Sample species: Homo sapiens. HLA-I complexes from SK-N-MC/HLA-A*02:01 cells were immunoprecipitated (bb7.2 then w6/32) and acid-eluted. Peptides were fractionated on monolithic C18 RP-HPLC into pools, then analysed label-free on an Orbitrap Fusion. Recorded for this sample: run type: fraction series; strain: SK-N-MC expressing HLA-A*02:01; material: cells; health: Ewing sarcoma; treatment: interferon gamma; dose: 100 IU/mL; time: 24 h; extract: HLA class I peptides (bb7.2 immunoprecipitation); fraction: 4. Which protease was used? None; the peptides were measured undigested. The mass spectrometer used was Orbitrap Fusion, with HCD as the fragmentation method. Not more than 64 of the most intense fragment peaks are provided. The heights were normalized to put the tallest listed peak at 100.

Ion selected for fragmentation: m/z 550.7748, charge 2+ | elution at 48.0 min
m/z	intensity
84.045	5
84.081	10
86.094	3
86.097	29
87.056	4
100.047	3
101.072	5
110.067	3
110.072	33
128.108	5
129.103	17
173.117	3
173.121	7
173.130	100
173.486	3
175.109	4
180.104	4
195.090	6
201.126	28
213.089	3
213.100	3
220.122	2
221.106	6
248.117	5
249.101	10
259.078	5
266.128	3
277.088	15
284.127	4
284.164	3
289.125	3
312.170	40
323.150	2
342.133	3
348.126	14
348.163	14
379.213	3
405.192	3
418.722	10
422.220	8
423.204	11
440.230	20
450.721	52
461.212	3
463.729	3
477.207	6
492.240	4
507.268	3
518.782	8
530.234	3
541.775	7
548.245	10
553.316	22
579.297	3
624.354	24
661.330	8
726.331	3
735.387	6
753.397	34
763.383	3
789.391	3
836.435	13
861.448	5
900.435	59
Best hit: SIM(ox)EAIQHGV, probability 99%
Monoisotopic mass: 1099.5332 Da
Error: +1.7 ppm
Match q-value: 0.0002
Source protein: UDP-glucuronosyltransferase 3A2 (UGT3A2, Q3SY77)
Protein positions: 374-383
Order taken from the database: none
Peak identities: {"immonium E-H2O": 84.05, "immonium L/I": 86.10, "immonium Q": 101.07, "immonium H": 110.07, "a2": 173.13, "y2": 175.11, "int. HG": 195.09, "b2": 201.13, "int. M(ox)E-H2O": 259.08, "int. QH": 266.13, "int. M(ox)E": 277.09, "b3-CH4SO": 284.16, "y3": 312.17, "int. QHG": 323.15, "int. M(ox)EA": 348.13, "b3": 348.16, "int. IQH": 379.21, "y8-CH4SO++": 418.72, "y4-H2O": 422.22, "y4-NH3": 423.20, "y4": 440.23, "y8++": 450.72, "int. IM(ox)EA": 461.21, "b8++": 463.73, "b4": 477.21, "b9++": 492.24, "y9++": 507.27, "parent-CH4SO++": 518.78, "b5-H2O": 530.23, "parent-H2O++": 541.78, "b5": 548.25, "y5": 553.32, "y6": 624.35, "b6": 661.33, "y7-H2O": 735.39, "y7": 753.40, "b7": 789.39, "y8-CH4SO": 836.44, "y8": 900.44}